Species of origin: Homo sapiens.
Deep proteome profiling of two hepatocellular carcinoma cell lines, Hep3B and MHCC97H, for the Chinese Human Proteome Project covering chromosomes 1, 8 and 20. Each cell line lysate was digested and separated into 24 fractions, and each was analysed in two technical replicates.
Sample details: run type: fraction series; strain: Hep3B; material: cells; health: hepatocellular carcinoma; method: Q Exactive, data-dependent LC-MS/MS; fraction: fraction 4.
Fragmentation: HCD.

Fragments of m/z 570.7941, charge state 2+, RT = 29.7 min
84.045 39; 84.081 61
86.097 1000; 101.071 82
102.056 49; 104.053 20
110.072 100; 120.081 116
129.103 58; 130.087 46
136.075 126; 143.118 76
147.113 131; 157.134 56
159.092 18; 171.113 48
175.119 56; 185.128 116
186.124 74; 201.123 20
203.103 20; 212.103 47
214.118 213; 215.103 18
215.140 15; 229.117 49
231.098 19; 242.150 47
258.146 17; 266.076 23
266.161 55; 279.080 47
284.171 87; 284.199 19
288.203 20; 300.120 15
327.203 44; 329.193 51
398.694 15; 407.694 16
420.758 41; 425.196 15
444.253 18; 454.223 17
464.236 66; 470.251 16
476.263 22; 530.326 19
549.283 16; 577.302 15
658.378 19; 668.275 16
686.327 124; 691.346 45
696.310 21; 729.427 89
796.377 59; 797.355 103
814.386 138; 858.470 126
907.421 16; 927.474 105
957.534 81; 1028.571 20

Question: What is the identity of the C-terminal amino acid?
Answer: Lysine (K)

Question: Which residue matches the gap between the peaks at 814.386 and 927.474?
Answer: The separation is 113.088, consistent with leucine or isoleucine (L/I) at residue mass 113.084.

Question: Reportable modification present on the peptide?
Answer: Yes, the peptide bears carbamylation on the N-terminus.

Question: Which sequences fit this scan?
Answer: {"[Carbamyl]-GIIQDTWHK": "99%"}

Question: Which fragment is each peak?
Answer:
- 147.113: y1 +K
- 284.171: y2 +H
- 470.251: y3 +W
- 686.327: y5 +DT
- 814.386: y6 +Q
- 407.694: y6^2+
- 927.474: y7 +I
- 464.236: y7^2+
- 214.118: b2 +[Carbamyl]-GI
- 327.203: b3 +I
- 129.103: y1-H2O
- 130.087: y1-NH3
- 266.161: y2-H2O
- 796.377: y6-H2O
- 797.355: y6-NH3
- 398.694: y6-H2O^2+
- 186.124: a2
- 242.150: IQ internal
- 425.196: TWH internal
- 84.045: imm Q-NH3
- 84.081: imm K-NH3
- 86.097: imm L/I
- 101.071: imm Q
- 110.072: imm H
- 159.092: imm W

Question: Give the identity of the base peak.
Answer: That's imm L/I at m/z 86.097, in other words the immonium ion of leucine or isoleucine.

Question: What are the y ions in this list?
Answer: y1, y2, y3, y5, y6 and y7.

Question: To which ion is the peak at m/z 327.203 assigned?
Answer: The signal at m/z 327.203 is annotated b3: the first 3 residues (GII), charge 1+.

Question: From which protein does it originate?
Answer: Ribosome-binding protein 1 (RRBP1, Q9P2E9), residues 679 to 687.